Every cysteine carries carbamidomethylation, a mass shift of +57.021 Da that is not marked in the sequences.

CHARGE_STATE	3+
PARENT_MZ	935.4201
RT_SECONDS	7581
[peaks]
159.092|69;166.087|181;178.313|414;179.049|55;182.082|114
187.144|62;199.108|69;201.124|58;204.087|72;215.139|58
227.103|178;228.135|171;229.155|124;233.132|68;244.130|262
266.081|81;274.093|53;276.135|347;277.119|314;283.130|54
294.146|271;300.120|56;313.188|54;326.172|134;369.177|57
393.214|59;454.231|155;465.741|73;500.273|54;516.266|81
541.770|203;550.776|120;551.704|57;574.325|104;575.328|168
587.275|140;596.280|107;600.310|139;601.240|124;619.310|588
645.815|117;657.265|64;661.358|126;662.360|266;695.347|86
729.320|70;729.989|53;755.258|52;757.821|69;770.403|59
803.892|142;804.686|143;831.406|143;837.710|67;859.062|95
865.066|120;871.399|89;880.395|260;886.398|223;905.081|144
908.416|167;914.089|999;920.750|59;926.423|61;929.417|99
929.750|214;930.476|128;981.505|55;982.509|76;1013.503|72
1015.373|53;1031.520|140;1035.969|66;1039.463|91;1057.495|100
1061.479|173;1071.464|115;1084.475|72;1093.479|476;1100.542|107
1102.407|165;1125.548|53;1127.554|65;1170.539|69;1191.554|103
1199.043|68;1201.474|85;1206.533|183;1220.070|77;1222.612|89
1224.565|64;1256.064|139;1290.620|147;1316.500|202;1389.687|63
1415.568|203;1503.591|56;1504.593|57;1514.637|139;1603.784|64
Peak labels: 166.087 -> y1, 233.132 -> a2, 276.135 -> y2-H2O, 277.119 -> y2-NH3, 294.146 -> y2, 326.172 -> internal PEV, 393.214 -> y3, 454.231 -> internal PEVQ, 465.741 -> b8++, 516.266 -> b9++, 587.275 -> b10-H2O++, 596.280 -> b10++, 619.310 -> y5, 645.815 -> b11++, 695.347 -> b12++, 831.406 -> b7, 914.089 -> prec-CH4SO+++, 929.417 -> prec-H2O+++, 929.750 -> prec-NH3+++, 930.476 -> b8, 1013.503 -> b9-H2O, 1015.373 -> y8, 1031.520 -> b9, 1035.969 -> b18++, 1084.475 -> b19-H2O++, 1093.479 -> b19++, 1102.407 -> y9, 1127.554 -> b10-CH4SO, 1191.554 -> b10, 1201.474 -> y10, 1206.533 -> b21++, 1256.064 -> b22++, 1290.620 -> b11, 1316.500 -> y11, 1389.687 -> b12, 1415.568 -> y12, 1514.637 -> y13, 1603.784 -> b14
Candidates, best first:
* M(ox)ISRTPEVTCVVVDVSQDDPEVQF plus a calcium ion in place of two protons (+37.947 Da), site not determined - very likely, 90%

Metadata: The analysed material came from Homo sapiens. Experimental condition: method: Orbitrap Fusion Lumos, chymotrypsin digest, EThcD. The protease used was chymotrypsin. The experiment used HCD for fragmentation.